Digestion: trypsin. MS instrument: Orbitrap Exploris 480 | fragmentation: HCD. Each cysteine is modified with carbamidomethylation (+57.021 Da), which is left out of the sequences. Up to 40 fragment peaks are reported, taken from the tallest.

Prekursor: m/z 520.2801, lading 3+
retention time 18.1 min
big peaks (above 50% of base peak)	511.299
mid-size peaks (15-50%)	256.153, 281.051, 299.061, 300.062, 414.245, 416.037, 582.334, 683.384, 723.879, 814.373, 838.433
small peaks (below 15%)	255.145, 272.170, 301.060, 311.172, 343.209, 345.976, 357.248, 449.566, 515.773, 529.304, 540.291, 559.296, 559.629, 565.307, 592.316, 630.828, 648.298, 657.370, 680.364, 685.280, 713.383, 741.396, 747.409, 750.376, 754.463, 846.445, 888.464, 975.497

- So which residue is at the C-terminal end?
  R (arginine).

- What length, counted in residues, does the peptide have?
  16 residues.

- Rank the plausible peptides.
  VAASVGVEYTAPAAPR
P(correct): 99%
Other contenders: none close

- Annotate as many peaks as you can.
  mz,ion
511.30,y_5
256.15,y_5++
582.33,y_6
683.38,y_7
414.25,y_4
565.31,y_6-NH3
846.45,y_8
255.15,y_2-NH3
272.17,y_2
975.50,y_9
713.38,b_8
343.21,y_3
311.17,b_4-H2O

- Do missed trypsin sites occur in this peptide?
  There are none.